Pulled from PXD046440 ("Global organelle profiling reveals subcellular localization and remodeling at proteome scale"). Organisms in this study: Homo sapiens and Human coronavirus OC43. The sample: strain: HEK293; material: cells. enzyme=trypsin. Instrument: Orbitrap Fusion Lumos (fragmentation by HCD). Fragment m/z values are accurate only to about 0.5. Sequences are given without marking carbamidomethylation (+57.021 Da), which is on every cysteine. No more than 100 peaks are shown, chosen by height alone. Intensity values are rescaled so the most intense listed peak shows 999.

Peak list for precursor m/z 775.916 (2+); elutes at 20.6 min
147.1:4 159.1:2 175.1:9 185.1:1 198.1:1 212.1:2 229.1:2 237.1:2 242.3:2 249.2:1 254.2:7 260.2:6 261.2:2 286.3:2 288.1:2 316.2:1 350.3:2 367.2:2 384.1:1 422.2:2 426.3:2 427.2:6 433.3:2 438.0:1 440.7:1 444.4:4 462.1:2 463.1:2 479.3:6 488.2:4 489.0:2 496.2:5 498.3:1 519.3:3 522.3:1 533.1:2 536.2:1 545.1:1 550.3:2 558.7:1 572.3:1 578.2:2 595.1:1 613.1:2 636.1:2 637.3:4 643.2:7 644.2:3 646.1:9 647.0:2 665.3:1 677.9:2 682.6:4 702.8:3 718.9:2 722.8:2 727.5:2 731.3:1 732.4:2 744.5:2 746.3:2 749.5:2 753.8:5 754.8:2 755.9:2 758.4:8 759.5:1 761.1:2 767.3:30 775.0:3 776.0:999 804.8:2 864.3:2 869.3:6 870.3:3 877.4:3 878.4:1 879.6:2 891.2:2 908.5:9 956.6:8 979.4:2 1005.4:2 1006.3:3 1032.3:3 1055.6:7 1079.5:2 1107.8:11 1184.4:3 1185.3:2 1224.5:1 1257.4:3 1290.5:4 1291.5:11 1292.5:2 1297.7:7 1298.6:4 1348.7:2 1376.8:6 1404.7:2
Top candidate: PRLEVSPEAQPTAR
Match confidence: 99%
Chemical formula: C66H111N21O22
Monoisotopic mass: 1549.8213 Da
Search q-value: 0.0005
From protein: Rab11 family-interacting protein 1 (RAB11FIP1, Q6WKZ4)
Position in protein: 540-553
Protein's organism: Homo sapiens
Neutral mass: 1549.817 Da
Fragment ions:
mz,ion
175.1,y1
444.4,y4
572.3,y5
869.3,y8
956.6,y9
1055.6,y10
1297.7,y12
727.5,y13++
254.2,b2
367.2,b3
496.2,b4
682.6,b6
908.5,b8
1107.8,b10
1376.8,b13
229.1,y2-NH3
427.2,y4-NH3
519.3,y10-H2O++
237.1,b2-NH3
350.3,b3-NH3
479.3,b4-NH3
767.3,precursor-H2O++
870.3,y8 iso1
1298.6,y12 iso1